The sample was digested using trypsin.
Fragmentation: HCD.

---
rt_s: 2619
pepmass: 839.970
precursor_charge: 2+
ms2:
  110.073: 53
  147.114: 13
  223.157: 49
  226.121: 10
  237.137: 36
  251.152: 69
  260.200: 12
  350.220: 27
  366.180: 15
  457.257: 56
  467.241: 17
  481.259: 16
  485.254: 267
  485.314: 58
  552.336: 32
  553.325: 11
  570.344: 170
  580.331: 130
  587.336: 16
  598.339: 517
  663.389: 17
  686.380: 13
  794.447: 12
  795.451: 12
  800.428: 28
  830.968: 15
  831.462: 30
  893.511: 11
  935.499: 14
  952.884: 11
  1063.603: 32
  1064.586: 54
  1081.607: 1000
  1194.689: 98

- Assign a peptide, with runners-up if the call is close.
  FTVHIPALNNSPQLK, 0.99

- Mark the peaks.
  1081.607: y(10)
598.339: b(5)
485.254: b(4)
570.344: a(5)
580.331: b(5)-H2O
1194.689: y(11)
251.152: internal HI
485.314: y(4)
457.257: y(8)^2+
1064.586: y(10)-NH3
110.073: immonium H
223.157: internal HI-CO
237.137: internal VH
1063.603: y(10)-H2O
831.462: prec-NH3^2+
800.428: y(7)
350.220: internal VHI
467.241: b(4)-H2O
830.968: prec-H2O^2+
686.380: y(6)
147.114: y(1)
260.200: y(2)
226.121: internal PQ

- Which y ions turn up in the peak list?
  y1, y2, y4, y6, y7, y8, y10 and y11.

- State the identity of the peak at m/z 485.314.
  Ion: y(4). m/z: 485.314. Corresponds to the last 4 residues (PQLK), charge 1+.